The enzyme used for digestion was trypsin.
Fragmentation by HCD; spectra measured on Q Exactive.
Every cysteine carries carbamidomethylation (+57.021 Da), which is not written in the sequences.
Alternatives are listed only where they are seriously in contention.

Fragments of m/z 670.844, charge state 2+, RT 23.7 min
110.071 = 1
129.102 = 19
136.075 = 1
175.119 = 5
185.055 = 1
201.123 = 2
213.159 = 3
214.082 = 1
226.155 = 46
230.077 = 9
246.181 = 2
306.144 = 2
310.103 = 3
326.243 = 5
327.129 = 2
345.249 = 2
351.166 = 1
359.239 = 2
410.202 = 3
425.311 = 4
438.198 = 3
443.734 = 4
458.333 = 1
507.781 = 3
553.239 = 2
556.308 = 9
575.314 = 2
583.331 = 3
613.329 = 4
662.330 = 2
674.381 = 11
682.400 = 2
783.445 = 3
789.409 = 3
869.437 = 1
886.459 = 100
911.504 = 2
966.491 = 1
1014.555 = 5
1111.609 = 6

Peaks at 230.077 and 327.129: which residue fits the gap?
The two peaks differ by 97.052; this matches proline (P), residue mass 97.053.

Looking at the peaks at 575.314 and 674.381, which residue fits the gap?
The difference is 99.067, which corresponds to valine (V), residue mass 99.068.

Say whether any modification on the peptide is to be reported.
Yes - deamidation on N6.

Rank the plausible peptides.
1) DNPKPN[Deamidated]VSEALR [0.99]

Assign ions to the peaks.
886.459  y8
226.155  int PK
674.381  y6
556.308  y10^2
230.077  b2
1111.609  y10
175.119  y1
1014.555  y9
613.329  y11^2
443.734  y8^2
310.103  b3-NH3
507.781  y9^2
789.409  y7
438.198  b4-NH3
359.239  y3
662.330  p-NH3^2
575.314  y5
327.129  b3
869.437  y8-NH3

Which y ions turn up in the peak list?
y1, y3, y5, y6, y7, y8, y9, y10 and y11.